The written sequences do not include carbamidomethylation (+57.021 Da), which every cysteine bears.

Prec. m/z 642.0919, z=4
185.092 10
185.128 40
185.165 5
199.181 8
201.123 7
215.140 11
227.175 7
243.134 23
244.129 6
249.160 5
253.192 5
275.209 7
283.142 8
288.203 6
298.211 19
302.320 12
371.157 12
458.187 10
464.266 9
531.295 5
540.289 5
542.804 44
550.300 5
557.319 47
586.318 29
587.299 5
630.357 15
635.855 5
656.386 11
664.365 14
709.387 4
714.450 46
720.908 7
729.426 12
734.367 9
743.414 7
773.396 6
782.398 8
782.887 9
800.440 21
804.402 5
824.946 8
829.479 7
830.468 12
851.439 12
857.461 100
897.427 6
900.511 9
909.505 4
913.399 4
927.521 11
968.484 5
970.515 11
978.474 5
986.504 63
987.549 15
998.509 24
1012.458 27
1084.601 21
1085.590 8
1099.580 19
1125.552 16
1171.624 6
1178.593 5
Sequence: VKETEFYDLLGVSPSADPQTIKK
ID confidence: 0.99
Modified residues: none
Chemical formula: C116H185N27O38
Calculated mass: 2564.3374 Da
Mass error: +0.4 ppm
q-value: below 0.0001
Marked peaks:
ion	m/z
y6	714.450
y10++	542.804
y11++	586.318
b8	1012.458
y10	1084.601
b9	1125.552
y9	987.549
y13++	664.365
int PSAD	371.157
y9-NH3	970.515
b6	734.367
y8	900.511
y2	275.209
y14++	720.908
y7	829.479
int GVS	244.129
y11	1171.624
b7	897.427
b5	587.299
y12++	635.855
Looks chimeric with: LYYRPSAFPTVVNEIR, 3+, precursor 642.35. Ions: y2 288.203, y5 630.357, y6 729.426, y7 830.468, b7 851.439, y8 927.521, b8 998.509

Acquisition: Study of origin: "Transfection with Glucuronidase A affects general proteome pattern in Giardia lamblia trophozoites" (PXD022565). Source organism: Giardia duodenalis assemblage B. The sample: strain: WBC6; material: trophozoites; genotype: wild type (untransfected); medium: modified TYI-S-33. The proteins had been digested by trypsin. Fragment spectra were generated by HCD and measured on Q Exactive HF.